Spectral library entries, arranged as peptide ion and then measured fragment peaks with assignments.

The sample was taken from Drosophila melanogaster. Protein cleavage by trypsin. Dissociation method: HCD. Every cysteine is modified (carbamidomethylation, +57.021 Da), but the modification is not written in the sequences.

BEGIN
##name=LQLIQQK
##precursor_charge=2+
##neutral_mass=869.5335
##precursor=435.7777
101.072 173 (imm Q) | 110.072 371 | 112.088 76 | 120.081 380 | 129.103 761 (y(1)-H2O) | 130.087 253 (y(1)-NH3) | 131.119 695 | 136.076 215 | 141.103 203 | 144.081 74
147.113 380 (y(1)) | 158.093 90 | 169.098 95 | 169.134 88 | 175.120 542 | 182.130 1000 | 183.114 107 | 183.126 85 | 197.129 126 | 199.181 445
201.124 178 | 208.098 114 | 210.066 111 | 210.078 491 | 210.124 180 | 214.156 98 (a(2)) | 221.104 86 | 225.124 314 (b(2)-NH3) | 227.176 133 | 229.119 117
235.109 89 | 240.135 79 | 242.151 799 (b(2)) | 244.166 121 | 249.099 183 | 257.126 158 | 257.162 140 (y(2)-H2O) | 258.146 252 (y(2)-NH3) | 267.110 87 | 275.173 239 (y(2))
288.204 135 | 303.395 161 | 341.220 568 | 355.236 240 (b(3)) | 385.221 289 (y(3)-H2O) | 386.204 331 (y(3)-NH3) | 403.231 185 (y(3)) | 412.163 100 | 440.289 142 | 463.285 137
516.317 357 (y(4)) | 538.252 88 | 547.329 323 | 547.831 439 | 571.321 138 | 573.338 77 | 585.337 72 | 629.401 961 (y(5)) | 642.354 123 | 643.349 203
740.435 373 (y(6)-NH3) | 756.434 72 | 757.461 185 (y(6)) | 908.535 75
END
Reliability: 99%

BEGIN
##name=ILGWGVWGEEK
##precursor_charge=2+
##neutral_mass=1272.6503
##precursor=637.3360
104.054 90 | 108.535 56 | 110.072 295 | 114.943 62 | 120.082 388 | 129.103 467 (y(1)-H2O) | 130.066 127 | 132.864 57 | 136.077 327 | 147.113 244 (y(1))
151.877 66 | 159.092 283 (imm W) | 161.531 58 | 164.688 64 | 171.114 88 (int. LG) | 175.120 150 | 187.145 87 | 199.108 113 | 199.172 74 | 199.181 1000 (a(2))
201.124 65 | 211.145 99 | 212.104 64 | 216.114 150 (int. GW-CO) | 216.378 62 | 227.176 302 (b(2)) | 235.121 89 | 244.109 165 (int. GW) | 244.166 89 | 258.146 81 (y(2)-H2O)
261.125 81 | 276.157 78 (y(2)) | 284.198 114 (b(3)) | 284.411 61 | 301.131 91 (int. GWG) | 303.403 985 | 422.241 78 | 442.283 77 | 462.220 244 (y(4)) | 586.283 90
614.360 78 | 648.302 486 (y(5)) | 674.148 180 | 674.217 135 | 681.429 71 | 700.608 69 | 747.368 97 (y(6)) | 804.393 503 (y(7)) | 909.555 66 | 990.471 175 (y(8))
991.488 80 | 1047.496 775 (y(9)) | 1160.574 198 (y(10))
END
Reliability: 99%